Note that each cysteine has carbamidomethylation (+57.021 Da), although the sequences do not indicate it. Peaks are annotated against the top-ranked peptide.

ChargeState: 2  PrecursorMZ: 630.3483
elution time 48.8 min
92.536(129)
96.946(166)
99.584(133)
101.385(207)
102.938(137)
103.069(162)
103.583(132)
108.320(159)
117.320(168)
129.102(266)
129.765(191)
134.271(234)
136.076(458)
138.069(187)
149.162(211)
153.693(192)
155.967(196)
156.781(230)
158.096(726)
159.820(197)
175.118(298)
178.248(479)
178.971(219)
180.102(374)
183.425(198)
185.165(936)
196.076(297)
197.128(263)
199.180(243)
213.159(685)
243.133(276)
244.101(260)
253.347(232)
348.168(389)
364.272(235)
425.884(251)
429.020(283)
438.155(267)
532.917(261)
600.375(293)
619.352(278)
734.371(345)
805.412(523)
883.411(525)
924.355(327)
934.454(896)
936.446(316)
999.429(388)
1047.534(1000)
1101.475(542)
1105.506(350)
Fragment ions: 129.10 (y(1)-H2O); 185.17 (a(2)); 213.16 (b(2)); 619.35 (y(5)); 734.37 (y(6)); 805.41 (y(7)); 934.45 (y(8)); 1047.53 (y(9))
Sequence: VLLEADMLDLK
Confidence: near certain
Monoisotopic mass: 1258.6843 Da; Intensity explained: 29%; Backbone bonds with an ion: 5 of 10; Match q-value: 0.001; Order not shown by the fragments: V1-L2, M7-K11

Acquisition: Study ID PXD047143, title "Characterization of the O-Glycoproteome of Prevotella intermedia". Sample: Prevotella intermedia ATCC 25611 = DSM 20706. The digesting enzyme was trypsin. The peptides were measured on Orbitrap Fusion Lumos.